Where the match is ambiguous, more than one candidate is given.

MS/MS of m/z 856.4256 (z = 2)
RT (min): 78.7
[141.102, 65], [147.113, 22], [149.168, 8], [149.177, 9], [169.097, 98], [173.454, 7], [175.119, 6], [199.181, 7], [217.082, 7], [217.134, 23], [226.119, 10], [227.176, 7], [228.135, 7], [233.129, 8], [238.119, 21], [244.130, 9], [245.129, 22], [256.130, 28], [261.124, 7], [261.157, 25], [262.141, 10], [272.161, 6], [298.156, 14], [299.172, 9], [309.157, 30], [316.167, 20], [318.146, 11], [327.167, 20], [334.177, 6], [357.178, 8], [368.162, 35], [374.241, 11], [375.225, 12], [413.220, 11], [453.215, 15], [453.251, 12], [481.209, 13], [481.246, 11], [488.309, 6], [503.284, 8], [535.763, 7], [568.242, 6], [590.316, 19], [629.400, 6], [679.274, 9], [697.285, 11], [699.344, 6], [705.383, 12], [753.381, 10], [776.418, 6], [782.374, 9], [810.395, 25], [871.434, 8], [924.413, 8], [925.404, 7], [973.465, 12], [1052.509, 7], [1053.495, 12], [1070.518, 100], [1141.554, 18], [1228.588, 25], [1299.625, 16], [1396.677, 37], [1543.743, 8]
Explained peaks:
  147.113 y1 +K
  261.157 y2 +N
  374.241 y3 +L
  503.284 y4 +E
  590.316 y5 +S
  753.381 y6 +Y
  810.395 y7 +G
  973.465 y8 +Y
  1070.518 y9 +P
  535.763 y9(2+)
  1141.554 y10 +A
  1228.588 y11 +S
  1299.625 y12 +A
  1396.677 y13 +P
  1543.743 y14 +F
  169.097 b2 +AP
  316.167 b3 +F
  413.220 b4 +P
  244.130 y2-NH3
  1052.509 y9-H2O
  1053.495 y9-NH3
  298.156 b3-H2O
  141.102 a2
  217.082 int. SE
  217.134 int. PF-CO
  228.135 int. LN
  233.129 int. PY-CO
  238.119 int. PAS-H2O
  245.129 int. PF
  256.130 int. PAS
  261.124 int. PY
  318.146 int. PYG
  327.167 int. PASA
  357.178 int. ELN
  481.209 int. PYGY
  568.242 int. PYGYS
  697.285 int. PYGYSE
Sequence: APFPASAPYGYSELNK - strong
Mods: none
Calculated mass: 1710.8253 Da
Mass error: +6.6 ppm
Explained intensity: 74%
Backbone bonds with an ion: 14 of 15
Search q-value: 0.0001
Measured neutral mass: 1710.837 Da

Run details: Sample origin: Fusobacterium nucleatum subsp. nucleatum ATCC 23726. The sample: strain: ATCC 23726; material: cells; genome: NZ_CP028109.1. The protease used was trypsin. Instrument and fragmentation method: Orbitrap Fusion, HCD.